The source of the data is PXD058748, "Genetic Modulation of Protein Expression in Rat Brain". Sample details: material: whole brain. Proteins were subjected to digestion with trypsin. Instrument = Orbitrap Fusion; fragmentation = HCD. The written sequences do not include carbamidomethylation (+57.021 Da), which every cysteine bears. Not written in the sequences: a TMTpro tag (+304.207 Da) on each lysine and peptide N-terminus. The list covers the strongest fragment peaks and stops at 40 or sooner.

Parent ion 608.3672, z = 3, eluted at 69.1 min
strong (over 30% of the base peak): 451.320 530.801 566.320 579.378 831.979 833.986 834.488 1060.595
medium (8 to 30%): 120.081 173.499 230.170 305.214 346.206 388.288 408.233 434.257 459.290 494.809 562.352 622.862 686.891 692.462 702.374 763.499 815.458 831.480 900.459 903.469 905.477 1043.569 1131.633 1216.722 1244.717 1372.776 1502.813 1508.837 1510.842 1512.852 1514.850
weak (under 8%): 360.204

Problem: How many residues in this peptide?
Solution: 10 amino acid residues.

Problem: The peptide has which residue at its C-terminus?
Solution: The residue is lysine (K).

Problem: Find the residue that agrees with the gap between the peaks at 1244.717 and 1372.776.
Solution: Difference 128.059, in line with glutamine (Q) (residue mass 128.059).

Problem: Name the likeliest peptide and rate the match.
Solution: EREILDALQK
Chance of being right: 0.99

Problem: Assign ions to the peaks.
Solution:
b6^2	530.801
y1	451.320
b6	1060.595
y2	579.378
b7^2	566.320
whole tag	305.214
y4	763.499
b3-17	702.374
b8^2	622.862
y2-17	562.352
b7	1131.633
b4-17	815.458
a8	1216.722
b9^2	686.891
y3	692.462
b1	434.257
b4-17^2	408.233
b8	1244.717
b9	1372.776
b6-17	1043.569
b3^2	360.204

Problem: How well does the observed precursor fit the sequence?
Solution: The theoretical value, m/z 608.3676, yields a relative error of -0.6 ppm.

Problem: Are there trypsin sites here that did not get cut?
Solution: Yes, 1; the enzyme did not cut after R2.

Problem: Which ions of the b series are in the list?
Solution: b1, b3, b6, b7, b8 and b9.